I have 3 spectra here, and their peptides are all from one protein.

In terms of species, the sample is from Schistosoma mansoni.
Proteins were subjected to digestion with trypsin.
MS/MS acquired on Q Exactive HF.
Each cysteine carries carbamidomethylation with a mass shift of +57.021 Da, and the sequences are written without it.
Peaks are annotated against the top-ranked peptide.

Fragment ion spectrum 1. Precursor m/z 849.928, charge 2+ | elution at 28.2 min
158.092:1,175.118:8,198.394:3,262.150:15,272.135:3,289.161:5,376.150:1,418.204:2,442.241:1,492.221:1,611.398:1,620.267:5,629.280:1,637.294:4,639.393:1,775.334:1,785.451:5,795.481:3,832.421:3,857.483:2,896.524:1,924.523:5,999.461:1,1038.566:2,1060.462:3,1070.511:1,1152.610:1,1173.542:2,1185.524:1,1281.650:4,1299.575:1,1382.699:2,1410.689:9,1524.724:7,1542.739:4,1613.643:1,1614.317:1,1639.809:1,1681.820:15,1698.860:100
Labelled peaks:
| m/z | ion |
|---|---|
| 175.118 | y1 +R |
| 289.161 | y2 +N |
| 418.204 | y3 +E |
| 775.334 | y6 +NNE |
| 1060.462 | y9 +GVE |
| 1173.542 | y10 +I |
| 1542.739 | y13 +LQQ |
| 639.393 | b5 |
| 795.481 | b7 +GV |
| 924.523 | b8 +E |
| 1038.566 | b9 +N |
| 1152.610 | b10 +N |
| 1281.650 | b11 +E |
| 1410.689 | b12 +E |
| 1524.724 | b13 +N |
| 158.092 | y1-NH3 |
| 272.135 | y2-NH3 |
| 611.398 | a5 |
| 896.524 | a8 |
| 1382.699 | a12 |
Plausible peptides:
1) RLQQIGVENNEENR (prob. 0.99)
Likely interfering peptide: ISAENDAEQLHNACK/2 at m/z 850.39, with y4 492.221, y5 629.280, y8 999.461, y10 1185.524, y11 1299.575

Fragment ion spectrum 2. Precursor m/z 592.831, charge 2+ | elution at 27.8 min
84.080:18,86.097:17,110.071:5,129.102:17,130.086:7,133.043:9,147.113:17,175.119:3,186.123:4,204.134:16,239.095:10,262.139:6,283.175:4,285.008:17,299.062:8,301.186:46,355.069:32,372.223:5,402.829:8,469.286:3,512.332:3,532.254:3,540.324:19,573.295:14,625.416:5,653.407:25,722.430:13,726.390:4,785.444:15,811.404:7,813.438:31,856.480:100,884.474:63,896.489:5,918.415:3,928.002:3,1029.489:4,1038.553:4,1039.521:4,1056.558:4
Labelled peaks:
| m/z | ion |
|---|---|
| 147.113 | y1 +K |
| 204.134 | y2 +G |
| 301.186 | y3 +P |
| 372.223 | y4 +A |
| 532.254 | y5 +C |
| 469.286 | b4 |
| 540.324 | b5 +A |
| 653.407 | b6 +I |
| 813.438 | b7 +C |
| 884.474 | b8 +A |
| 1038.553 | b10 +PG |
| 129.102 | y1-H2O |
| 130.086 | y1-NH3 |
| 186.123 | y2-H2O |
| 283.175 | y3-H2O |
| 512.332 | a5 |
| 625.416 | a6 |
| 785.444 | a7 |
| 856.480 | a8 |
| 84.080 | imm(K-NH3) |
| 86.097 | imm(L/I) |
| 133.043 | imm(C(cam)) |
Plausible peptides:
1) RIAQAICAPGK (prob. 0.99)

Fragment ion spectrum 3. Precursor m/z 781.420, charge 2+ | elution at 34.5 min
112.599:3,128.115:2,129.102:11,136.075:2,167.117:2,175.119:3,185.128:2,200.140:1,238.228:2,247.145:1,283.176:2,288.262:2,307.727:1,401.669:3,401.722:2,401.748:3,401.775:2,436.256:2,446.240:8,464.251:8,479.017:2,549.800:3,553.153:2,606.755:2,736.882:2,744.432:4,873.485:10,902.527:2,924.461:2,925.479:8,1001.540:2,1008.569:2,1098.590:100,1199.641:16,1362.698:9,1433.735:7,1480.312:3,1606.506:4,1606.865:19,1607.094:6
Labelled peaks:
| m/z | ion |
|---|---|
| 175.119 | y1 +R |
| 744.432 | y7 |
| 873.485 | y8 +E |
| 1001.540 | y9 +Q |
| 1098.590 | y10 +P |
| 549.800 | y10^2+ |
| 1199.641 | y11 +T |
| 1362.698 | y12 +Y |
| 1433.735 | y13 +A |
| 200.140 | b2 +KA |
| 464.251 | b4 +YT |
| 446.240 | b4-H2O |
| 436.256 | a4 |
| 185.128 | AL internal |
| 136.075 | imm(Y) |
Plausible peptides:
1) KAYTPQENALATVR (prob. 0.99)

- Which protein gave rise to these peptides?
  Fructose-bisphosphate aldolase (P53442).

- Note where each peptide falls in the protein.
  RIAQAICAPGK (18-28), RLQQIGVENNEENR (43-56), KAYTPQENALATVR (242-255).

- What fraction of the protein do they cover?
  The protein has 363 residues and they cover 39 of them (11%).